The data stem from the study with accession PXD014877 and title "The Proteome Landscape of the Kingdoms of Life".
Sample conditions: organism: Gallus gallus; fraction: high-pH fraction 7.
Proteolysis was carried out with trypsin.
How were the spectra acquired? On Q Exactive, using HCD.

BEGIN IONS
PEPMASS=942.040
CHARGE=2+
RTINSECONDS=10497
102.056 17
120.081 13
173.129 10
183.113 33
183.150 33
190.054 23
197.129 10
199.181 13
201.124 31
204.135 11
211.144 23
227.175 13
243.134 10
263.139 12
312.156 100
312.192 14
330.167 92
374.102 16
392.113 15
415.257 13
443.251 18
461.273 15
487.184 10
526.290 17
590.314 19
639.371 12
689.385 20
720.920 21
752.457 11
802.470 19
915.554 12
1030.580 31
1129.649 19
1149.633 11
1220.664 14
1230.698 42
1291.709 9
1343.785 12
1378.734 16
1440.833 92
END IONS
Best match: LSELPITVDILVETGVGK
ID confidence: secure
Also possible: none close
Modified residues: none
Calculated monoisotopic mass: 1882.0663 Da
Explained intensity: 82%
Bonds covered: 13 of 17
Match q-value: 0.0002
Observed mass: 1882.065 Da
Residues the ladder does not order: L1-S2, T14-V16, G17-K18
Assignments:
ion	m/z
y2	204.135
y5	461.273
y6	590.314
y7	689.385
y8	802.470
y9	915.554
y10	1030.580
y11	1129.649
y12	1230.698
y13	1343.785
y14	1440.833
y14++	720.920
b2	201.124
b3	330.167
b4	443.251
b2-H2O	183.113
b3-H2O	312.156
a2	173.129
a4	415.257
LP-CO internal	183.150
IL-CO internal	199.181
LP internal	211.144
IL internal	227.175
EL internal	243.134
PIT internal	312.192
PITVD internal	526.290
PITVDI internal	639.371
immonium E	102.056